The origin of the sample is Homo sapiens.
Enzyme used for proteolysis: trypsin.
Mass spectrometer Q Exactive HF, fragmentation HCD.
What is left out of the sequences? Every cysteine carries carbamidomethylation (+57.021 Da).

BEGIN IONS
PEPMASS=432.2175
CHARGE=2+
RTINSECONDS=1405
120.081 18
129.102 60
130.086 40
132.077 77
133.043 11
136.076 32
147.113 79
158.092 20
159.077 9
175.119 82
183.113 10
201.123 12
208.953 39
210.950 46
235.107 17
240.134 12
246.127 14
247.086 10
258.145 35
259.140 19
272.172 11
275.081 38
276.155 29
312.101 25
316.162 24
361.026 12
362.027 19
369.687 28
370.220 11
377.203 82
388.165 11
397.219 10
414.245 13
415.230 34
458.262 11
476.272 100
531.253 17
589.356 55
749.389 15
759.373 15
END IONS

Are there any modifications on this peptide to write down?
None.

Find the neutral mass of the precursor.
The value is 862.420 Da, the product of (m/z − 1.00728) and 2.

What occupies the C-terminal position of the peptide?
Lysine, i.e. K.

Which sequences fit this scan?
1. NCLVTEK [high]

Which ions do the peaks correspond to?
147.113 [y1], 276.155 [y2], 377.203 [y3], 476.272 [y4], 589.356 [y5], 749.389 [y6], 275.081 [b2], 388.165 [b3], 129.102 [y1-H2O], 130.086 [y1-NH3], 258.145 [y2-H2O], 458.262 [y4-H2O], 247.086 [a2], 183.113 [internal VT-H2O], 201.123 [internal VT], 133.043 [immonium C(cam)]

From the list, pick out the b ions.
b2 and b3.

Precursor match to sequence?
m/z (calc) = 432.2182; error = -1.6 ppm.